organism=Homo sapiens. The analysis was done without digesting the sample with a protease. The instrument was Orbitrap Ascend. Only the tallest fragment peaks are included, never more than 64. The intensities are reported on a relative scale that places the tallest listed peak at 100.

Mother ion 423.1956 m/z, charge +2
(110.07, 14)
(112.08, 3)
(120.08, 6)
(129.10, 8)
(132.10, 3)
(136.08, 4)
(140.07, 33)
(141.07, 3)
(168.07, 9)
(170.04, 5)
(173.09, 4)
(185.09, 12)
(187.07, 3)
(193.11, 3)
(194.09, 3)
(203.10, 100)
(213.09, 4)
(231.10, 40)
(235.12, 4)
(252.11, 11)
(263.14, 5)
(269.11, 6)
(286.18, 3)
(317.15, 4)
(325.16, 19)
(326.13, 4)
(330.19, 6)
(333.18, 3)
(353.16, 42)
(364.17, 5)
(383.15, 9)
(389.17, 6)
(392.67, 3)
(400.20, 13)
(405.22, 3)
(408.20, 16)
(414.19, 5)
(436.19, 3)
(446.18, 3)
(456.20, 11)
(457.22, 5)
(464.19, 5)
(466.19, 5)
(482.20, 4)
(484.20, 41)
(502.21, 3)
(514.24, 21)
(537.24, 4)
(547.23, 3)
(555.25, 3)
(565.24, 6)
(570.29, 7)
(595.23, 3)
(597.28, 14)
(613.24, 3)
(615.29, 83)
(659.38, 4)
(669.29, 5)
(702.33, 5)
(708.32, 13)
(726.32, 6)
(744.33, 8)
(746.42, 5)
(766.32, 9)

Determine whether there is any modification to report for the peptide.
No, nothing to report.

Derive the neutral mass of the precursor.
844.377 Da. Working: subtract the proton mass 1.00728 from the m/z, then multiply by 2.

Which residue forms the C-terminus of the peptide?
That is leucine or isoleucine (L/I).

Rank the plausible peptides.
TETGGHML
Confidence: near certain, 99%

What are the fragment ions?
110.07 Imm-H; 132.10 y(1); 203.10 a(2); 213.09 b(2)-H2O; 231.10 b(2); 252.11 internal-GGH; 263.14 y(2); 269.11 internal-HM; 326.13 internal-GHM; 353.16 internal-TGGH; 383.15 internal-GGHM; 389.17 b(4); 400.20 y(3); 414.19 precursor-H2O 2+; 457.22 y(4); 514.24 y(5); 565.24 b(6)-H2O; 597.28 y(6)-H2O; 615.29 y(6); 726.32 y(7)-H2O; 744.33 y(7)

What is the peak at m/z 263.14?
mz=263.14; ion=y(2); description=the last 2 residues (ML), charge 1+

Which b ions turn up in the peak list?
b2 and b4.